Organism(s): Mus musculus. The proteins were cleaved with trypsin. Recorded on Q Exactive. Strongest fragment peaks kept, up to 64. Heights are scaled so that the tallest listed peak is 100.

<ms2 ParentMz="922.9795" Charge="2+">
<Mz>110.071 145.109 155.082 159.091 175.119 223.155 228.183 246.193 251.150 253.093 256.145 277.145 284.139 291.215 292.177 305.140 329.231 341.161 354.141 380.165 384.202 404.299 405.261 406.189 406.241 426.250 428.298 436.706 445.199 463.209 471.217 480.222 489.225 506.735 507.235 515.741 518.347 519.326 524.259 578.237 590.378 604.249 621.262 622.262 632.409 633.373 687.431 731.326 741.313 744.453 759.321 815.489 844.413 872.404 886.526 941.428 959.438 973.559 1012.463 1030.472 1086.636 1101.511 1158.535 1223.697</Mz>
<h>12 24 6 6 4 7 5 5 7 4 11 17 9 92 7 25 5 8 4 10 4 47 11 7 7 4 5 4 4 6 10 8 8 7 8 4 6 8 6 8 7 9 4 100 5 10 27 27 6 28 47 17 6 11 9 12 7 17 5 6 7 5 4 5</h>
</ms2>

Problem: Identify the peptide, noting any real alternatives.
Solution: [iTRAQ4plex]-C[Carbamidomethyl]TTDHISAAGPWLK[iTRAQ4plex], 99%

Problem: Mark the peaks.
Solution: imm(H) 110.071; cleaved tag 145.109; int GP 155.082; imm(W) 159.091; int HI-CO 223.155; int HI 251.150; int DH 253.093; int PW-CO 256.145; a1 277.145; int PW 284.139; y1 291.215; b1 305.140; int GPW 341.161; int TDH 354.141; y2 404.299; b2 406.189; b7-H2O++ 471.217; b7++ 480.222; b3-H2O 489.225; b8-H2O++ 506.735; b3 507.235; b8++ 515.741; y3 590.378; b4-H2O 604.249; b4 622.262; y4 687.431; a5 731.326; b5-H2O 741.313; y5 744.453; b5 759.321; y6 815.489; a6 844.413; b6 872.404; y7 886.526; b7-H2O 941.428; b7 959.438; y8 973.559; b8-H2O 1012.463; b8 1030.472; y9 1086.636; b9 1101.511; b10 1158.535; y10 1223.697

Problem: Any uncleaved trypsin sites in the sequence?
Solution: No missed cleavages.

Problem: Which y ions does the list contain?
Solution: y1, y2, y3, y4, y5, y6, y7, y8, y9 and y10.